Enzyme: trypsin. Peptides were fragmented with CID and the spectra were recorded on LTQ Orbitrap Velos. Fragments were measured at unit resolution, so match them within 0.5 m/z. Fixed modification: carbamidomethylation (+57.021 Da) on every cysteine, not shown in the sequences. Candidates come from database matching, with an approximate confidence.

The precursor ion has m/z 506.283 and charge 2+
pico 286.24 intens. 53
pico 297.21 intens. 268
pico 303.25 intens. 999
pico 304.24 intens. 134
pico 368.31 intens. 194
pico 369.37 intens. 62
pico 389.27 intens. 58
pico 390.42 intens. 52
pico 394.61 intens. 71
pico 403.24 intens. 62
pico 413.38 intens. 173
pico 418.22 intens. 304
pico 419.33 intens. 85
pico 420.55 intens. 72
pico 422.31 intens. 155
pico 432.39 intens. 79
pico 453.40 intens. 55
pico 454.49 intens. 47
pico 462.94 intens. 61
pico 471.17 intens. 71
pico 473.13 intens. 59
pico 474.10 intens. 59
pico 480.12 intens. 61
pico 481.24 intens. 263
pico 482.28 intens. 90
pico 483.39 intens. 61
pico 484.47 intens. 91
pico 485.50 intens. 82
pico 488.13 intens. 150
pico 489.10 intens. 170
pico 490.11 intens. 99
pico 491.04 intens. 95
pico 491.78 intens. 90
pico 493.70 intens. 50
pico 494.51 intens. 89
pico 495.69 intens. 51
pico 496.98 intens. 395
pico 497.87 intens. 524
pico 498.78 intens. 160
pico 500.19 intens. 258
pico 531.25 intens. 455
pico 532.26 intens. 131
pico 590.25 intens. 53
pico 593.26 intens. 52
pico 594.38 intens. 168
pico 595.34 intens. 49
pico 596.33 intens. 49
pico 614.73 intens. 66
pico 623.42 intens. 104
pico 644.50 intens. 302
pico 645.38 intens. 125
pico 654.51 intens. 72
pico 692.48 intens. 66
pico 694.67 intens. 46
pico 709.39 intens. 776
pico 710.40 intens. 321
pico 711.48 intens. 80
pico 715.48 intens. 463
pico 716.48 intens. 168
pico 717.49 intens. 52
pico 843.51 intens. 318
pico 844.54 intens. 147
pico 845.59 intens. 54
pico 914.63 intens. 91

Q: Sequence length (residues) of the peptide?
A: 9 residues in total.

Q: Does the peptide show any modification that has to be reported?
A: No.

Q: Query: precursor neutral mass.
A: Neutral mass = 2 × (m/z − 1.00728) = 1010.551 Da.

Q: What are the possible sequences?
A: PAQALLDQR - 0.99

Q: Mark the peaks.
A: y2-NH3 (286.24); b3 (297.21); y2 (303.25); b4 (368.31); b4 isotope (369.37); y3 (418.22); y3 isotope (419.33); y7++ (422.31); b5 (481.24); b5 isotope (482.28); parent-H2O++ (496.98); y4 (531.25); y4 isotope (532.26); b6 (594.38); b6 isotope (595.34); y5 (644.50); y5 isotope (645.38); b7-NH3 (692.48); b7 (709.39); b7 isotope (710.40); y6 (715.48); y6 isotope (716.48); y7 (843.51); y7 isotope (844.54); y8 (914.63)

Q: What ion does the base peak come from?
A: m/z 303.25: y2, the last 2 residues (QR), charge 1+.

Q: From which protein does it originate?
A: Tetratricopeptide_repeat_-_putative (LINF_210010900, A0A6L0XCD5), residues 941 to 949.

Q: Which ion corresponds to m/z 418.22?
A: m/z 418.22 is assigned as y3, that is, the last 3 residues (DQR), charge 1+.